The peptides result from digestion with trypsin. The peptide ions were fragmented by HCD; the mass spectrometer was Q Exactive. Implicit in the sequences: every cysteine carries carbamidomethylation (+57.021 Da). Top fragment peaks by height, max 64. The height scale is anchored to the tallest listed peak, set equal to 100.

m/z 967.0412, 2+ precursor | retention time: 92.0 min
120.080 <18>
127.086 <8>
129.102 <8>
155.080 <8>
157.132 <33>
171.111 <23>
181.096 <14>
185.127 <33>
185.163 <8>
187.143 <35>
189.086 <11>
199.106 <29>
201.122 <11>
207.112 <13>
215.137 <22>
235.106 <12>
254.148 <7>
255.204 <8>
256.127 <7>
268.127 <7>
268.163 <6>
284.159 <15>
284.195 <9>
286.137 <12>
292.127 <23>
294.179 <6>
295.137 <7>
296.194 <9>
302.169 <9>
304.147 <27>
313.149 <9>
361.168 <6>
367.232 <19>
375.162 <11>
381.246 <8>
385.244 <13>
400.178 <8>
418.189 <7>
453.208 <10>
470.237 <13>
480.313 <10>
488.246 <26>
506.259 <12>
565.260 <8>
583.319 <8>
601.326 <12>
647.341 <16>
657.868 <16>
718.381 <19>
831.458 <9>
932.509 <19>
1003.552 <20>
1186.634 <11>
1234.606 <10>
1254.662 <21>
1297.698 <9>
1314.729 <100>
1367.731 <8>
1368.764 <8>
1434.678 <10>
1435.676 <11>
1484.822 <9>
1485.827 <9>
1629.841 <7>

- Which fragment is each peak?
  1314.729 = y13 | 187.143 = a2 | 488.246 = b5-H2O | 292.127 = int(SFG) | 215.137 = b2 | 1003.552 = y10 | 932.509 = y9 | 718.381 = y7 | 120.080 = Imm-F | 657.868 = y13^2 | 647.341 = y6 | 284.159 = b3-H2O | 506.259 = b5 | 601.326 = b6-H2O | 302.169 = b3 | 831.458 = y8 | 1485.827 = y15+i | 1484.822 = y15 | 1297.698 = y13-NH3 | 129.102 = y1-H2O | 268.163 = int(GLP)

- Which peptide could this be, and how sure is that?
  TLSFGLPTLATLAGGRTEK
Certainty: fairly confident, 90%
Alternatives: none in contention
Looks chimeric with: AIVTLAEGDRIDIFGGPTS/2 at m/z 966.50, with 185.127 = b2 | 284.195 = b3 | 304.147 = y3 | 361.168 = y4 | 385.244 = b4 | 418.189 = y5 | 565.260 = y6 | 1234.606 = y12 | 1254.662 = b12 | 1434.678 = y14